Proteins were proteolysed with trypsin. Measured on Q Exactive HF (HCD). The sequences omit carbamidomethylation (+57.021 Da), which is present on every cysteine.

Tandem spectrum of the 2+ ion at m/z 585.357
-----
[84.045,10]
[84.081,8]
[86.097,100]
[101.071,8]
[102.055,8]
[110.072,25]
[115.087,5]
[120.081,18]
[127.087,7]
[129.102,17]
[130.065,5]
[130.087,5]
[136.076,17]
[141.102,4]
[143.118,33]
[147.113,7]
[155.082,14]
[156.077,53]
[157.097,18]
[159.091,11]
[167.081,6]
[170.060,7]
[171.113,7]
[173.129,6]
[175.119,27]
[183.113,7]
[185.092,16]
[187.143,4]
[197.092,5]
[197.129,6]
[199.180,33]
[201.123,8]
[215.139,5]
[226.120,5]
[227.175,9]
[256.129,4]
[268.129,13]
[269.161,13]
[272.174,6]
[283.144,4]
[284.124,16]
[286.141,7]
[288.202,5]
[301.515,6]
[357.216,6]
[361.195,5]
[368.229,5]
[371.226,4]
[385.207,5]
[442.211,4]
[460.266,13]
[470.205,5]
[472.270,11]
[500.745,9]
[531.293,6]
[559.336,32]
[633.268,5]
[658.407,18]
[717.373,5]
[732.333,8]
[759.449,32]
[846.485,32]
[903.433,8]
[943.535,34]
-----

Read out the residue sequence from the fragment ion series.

Precursor (2+) at m/z 585.357: neutral mass 1168.699 Da.

y series, read from the C-terminus, beginning at water plus a proton (19.018):
y1 175.119: +156.101 = R
y2 361.195: +186.076 = W
y3 460.266: +99.071 = V
y4 559.336: +99.070 = V
y5 658.407: +99.071 = V
y6 759.449: +101.042 = T
y7 846.485: +87.036 = S
y8 943.535: +97.050 = P
Remaining mass between the last y ion and MH+: 226.17 = possibly L/I + L/I

Combined: [gap 226.17]PSTVVVWR. These steps give only the mass of each gap.

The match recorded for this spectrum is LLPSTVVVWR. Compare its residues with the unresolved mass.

LL accounts for the 226.17 gap (calc. 226.168).
The whole peptide comes to 1168.697 Da, against 1168.699 measured.

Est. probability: 99%
Peak assignments:
m/z 86.097: imm L/I
m/z 157.097: int. PS-CO
m/z 159.091: imm W
m/z 167.081: int. PS-H2O
m/z 173.129: int. TV-CO
m/z 175.119: y1
m/z 183.113: int. TV-H2O
m/z 185.092: int. PS
m/z 199.180: a2
m/z 201.123: int. TV
m/z 227.175: b2
m/z 268.129: int. PST-H2O
m/z 286.141: int. PST
m/z 361.195: y2
m/z 371.226: y6-H2O(2+)
m/z 385.207: int. PSTV
m/z 460.266: y3
m/z 472.270: y8(2+)
m/z 559.336: y4
m/z 658.407: y5
m/z 759.449: y6
m/z 846.485: y7
m/z 943.535: y8